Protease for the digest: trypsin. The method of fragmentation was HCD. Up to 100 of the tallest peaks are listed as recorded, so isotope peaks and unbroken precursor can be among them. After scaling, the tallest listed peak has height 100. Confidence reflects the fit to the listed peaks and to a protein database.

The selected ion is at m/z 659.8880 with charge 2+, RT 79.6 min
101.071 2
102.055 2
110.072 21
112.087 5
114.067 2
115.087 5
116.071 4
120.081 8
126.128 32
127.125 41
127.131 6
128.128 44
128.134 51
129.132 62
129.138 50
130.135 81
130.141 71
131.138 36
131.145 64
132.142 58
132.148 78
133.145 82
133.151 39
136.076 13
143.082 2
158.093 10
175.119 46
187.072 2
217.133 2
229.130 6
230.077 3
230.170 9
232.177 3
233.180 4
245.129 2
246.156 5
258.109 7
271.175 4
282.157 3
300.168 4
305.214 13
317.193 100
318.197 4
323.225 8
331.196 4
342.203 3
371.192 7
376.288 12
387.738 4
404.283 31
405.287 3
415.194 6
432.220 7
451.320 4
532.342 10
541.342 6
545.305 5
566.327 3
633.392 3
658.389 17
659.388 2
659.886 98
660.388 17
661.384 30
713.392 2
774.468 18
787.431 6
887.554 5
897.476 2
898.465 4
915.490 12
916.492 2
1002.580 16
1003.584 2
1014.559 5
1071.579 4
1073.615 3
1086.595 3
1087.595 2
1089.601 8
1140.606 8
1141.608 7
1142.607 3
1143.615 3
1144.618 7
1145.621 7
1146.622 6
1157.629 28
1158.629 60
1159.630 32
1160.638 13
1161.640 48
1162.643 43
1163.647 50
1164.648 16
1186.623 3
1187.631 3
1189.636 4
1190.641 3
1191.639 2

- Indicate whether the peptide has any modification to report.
  Yes, it has a TMTpro tag on the N-terminus.

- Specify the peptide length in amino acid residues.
  It has 9 residues.

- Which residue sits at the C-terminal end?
  Arginine, symbol R.

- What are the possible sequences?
  (tmtpro)-VQELLDAAR
Conf.: high, 99%
Not ruled out: none

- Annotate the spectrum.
  175.119 y1 | 246.156 y2 | 317.193 y3 | 432.220 y4 | 545.305 y5 | 787.431 y7 | 915.490 y8 | 404.283 b1 | 532.342 b2 | 774.468 b4 | 887.554 b5 | 1002.580 b6 | 1073.615 b7 | 158.093 y1-NH3 | 229.130 y2-NH3 | 300.168 y3-NH3 | 415.194 y4-NH3 | 897.476 y8-H2O | 898.465 y8-NH3 | 376.288 a1 | 633.392 a3 | 659.886 precursor++ | 115.087 int(AA-CO) | 143.082 int(AA) | 187.072 int(DA) | 258.109 int(QE) | 342.203 int(LLD) | 371.192 int(QEL) | 101.071 imm Q | 102.055 imm E | 112.087 imm R-NH3 | 305.214 tag ion | 126.128 reporter ion | 127.125 reporter ion | 127.131 reporter ion | 128.128 reporter ion | 128.134 reporter ion | 129.132 reporter ion | 129.138 reporter ion | 130.135 reporter ion | 130.141 reporter ion | 131.138 reporter ion | 131.145 reporter ion | 132.142 reporter ion | 132.148 reporter ion | 133.145 reporter ion | 133.151 reporter ion | 318.197 y3 M+1 | 405.287 b1 M+1 | 660.388 precursor++ M+1 | 916.492 y8 M+1 | 1003.584 b6 M+1

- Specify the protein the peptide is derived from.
  E3 ubiquitin-protein ligase LRSAM1 (LRSAM1, Q6UWE0, Homo sapiens), residues 626 to 634.

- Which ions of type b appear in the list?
  b1, b2, b4, b5, b6 and b7.

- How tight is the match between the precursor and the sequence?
  From the calculated m/z, 659.8861, an error of +2.8 ppm follows.

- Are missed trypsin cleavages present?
  No missed cleavages.